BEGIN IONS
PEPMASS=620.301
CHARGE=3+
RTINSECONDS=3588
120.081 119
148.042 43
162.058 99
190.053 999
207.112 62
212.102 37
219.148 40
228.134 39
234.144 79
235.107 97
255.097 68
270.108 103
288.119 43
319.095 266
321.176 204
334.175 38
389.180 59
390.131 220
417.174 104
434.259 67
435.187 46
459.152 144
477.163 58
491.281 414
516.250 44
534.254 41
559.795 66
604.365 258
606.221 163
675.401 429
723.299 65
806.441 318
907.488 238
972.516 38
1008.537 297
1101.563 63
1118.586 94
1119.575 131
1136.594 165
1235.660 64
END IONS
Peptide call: [+42.0106]-M[+15.9949]EASFVQTTMALGLSSK
Assignment confidence: 99%
Chemical formula: C79H131N19O28S2; Matched intensity: 92%; Protein: RUN domain-containing protein 3A (RUNDC3A, Q59EK9); Location: 1-17; Precursor neutral mass: 1857.881 Da; Order not shown by the fragments: S16-K17
Peak identities: 234.144: y2 | 321.176: y3 | 434.259: y4 | 491.281: y5 | 604.365: y6 | 675.401: y7 | 806.441: y8 | 907.488: y9 | 1008.537: y10 | 1136.594: y11 | 1235.660: y12 | 190.053: b1 | 319.095: b2 | 390.131: b3 | 477.163: b4 | 723.299: b6 | 1118.586: y11-H2O | 1119.575: y11-NH3 | 559.795: y11-H2O 2+ | 255.097: b2-CH4SO | 459.152: b4-H2O | 606.221: b5-H2O | 162.058: a1 | 207.112: int(SF-CO) | 228.134: int(VQ) | 235.107: int(SF) | 270.108: int(EAS-H2O) | 288.119: int(EAS) | 334.175: int(SFV) | 435.187: int(EASF) | 120.081: imm F

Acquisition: Sample origin: Homo sapiens. Proteins were cut into peptides with trypsin. The data were collected using HCD fragmentation.